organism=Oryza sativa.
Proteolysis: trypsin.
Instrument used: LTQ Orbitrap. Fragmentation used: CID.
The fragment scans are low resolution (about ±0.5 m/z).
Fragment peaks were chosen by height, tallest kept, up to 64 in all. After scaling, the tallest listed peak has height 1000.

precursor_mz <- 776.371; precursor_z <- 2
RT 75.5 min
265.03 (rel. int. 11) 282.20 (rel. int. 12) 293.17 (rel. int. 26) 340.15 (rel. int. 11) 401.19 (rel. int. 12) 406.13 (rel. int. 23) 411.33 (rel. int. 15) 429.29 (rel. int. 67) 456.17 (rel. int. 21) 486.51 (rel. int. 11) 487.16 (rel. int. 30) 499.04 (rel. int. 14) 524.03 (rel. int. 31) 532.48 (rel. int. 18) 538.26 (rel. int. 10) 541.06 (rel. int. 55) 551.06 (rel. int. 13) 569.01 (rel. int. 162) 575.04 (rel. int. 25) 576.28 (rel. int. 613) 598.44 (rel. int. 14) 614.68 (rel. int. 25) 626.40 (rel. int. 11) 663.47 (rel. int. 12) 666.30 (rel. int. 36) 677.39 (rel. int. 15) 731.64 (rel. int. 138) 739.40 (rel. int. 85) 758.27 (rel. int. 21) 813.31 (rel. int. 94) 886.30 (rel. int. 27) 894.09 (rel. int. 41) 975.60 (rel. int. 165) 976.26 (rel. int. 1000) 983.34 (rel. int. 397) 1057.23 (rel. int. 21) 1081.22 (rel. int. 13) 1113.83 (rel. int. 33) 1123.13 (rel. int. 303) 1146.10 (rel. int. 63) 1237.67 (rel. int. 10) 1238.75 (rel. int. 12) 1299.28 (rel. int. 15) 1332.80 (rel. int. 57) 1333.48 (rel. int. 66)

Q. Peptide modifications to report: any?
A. No reportable modification.

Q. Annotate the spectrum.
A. 976.26: b7; 576.28: y5; 983.34: y8; 1123.13: b8; 569.01: b4; 813.31: b6; 739.40: y6; 429.29: y4; 1333.48: b10; 541.06: a4; 666.30: b5; 886.30: y7; 293.17: b2; 406.13: b3

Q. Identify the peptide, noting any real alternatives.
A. YEIYPFYFPLEA, probability 99%

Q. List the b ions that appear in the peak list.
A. b2, b3, b4, b5, b6, b7, b8 and b10.

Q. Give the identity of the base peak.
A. The peak at m/z 976.26 is b7: the first 7 residues (YEIYPFY), charge 1+.

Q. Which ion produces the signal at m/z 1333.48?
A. Ion: b10. m/z: 1333.48. Corresponds to the first 10 residues (YEIYPFYFPL), charge 1+.